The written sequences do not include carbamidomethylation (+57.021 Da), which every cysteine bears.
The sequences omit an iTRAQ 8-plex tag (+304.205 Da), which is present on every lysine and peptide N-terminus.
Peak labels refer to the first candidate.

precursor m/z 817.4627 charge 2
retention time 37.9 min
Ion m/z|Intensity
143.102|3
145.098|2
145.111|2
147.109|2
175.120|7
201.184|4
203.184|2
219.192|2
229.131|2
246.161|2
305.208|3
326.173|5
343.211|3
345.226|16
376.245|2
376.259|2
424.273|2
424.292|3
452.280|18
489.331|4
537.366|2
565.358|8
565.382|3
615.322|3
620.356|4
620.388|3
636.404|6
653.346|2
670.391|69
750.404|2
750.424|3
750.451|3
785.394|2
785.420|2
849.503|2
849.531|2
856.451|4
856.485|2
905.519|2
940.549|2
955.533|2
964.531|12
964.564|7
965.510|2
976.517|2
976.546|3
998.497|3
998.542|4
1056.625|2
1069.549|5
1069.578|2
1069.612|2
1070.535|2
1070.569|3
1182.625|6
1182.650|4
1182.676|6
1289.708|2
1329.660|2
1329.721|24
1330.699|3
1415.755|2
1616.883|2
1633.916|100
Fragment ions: 175.12 = y1; 246.16 = y2; 345.23 = y3; 670.39 = y6; 785.42 = y7; 998.54 = y9; 1069.58 = y10; 1182.65 = y11; 452.28 = b1; 565.36 = b2; 636.40 = b3; 750.45 = b4; 849.50 = b5; 964.53 = b6; 1289.71 = b9; 229.13 = y2-NH3; 424.29 = a1; 537.37 = a2; 326.17 = internal-DPI
Sequence: FLANVDPIDVAR
Match probability: 99%
Elemental formula: C67[13C]7H120N19[15N]O21
Monoisotopic mass: 1632.9142 Da
Bonds covered: 9 of 11
Observed mass: 1632.911 Da
Stretches of unproven order: P7-D9
Probable co-eluting peptide: AIMIGDAMETGTVQINSAPAR, 3+, precursor 817.43. Ions: 343.21 = y3; 615.32 = y6; 955.53 = y9; 976.55 = b7

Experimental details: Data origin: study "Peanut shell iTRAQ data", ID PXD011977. Sampled organism(s): Arachis hypogaea. Conditions of this sample: run type: fraction series; material: shell; extract: high-pH reversed-phase peptide fraction; itraq channels: mixed treatment conditions. Proteolysis: trypsin. Source instrument: TripleTOF 5600.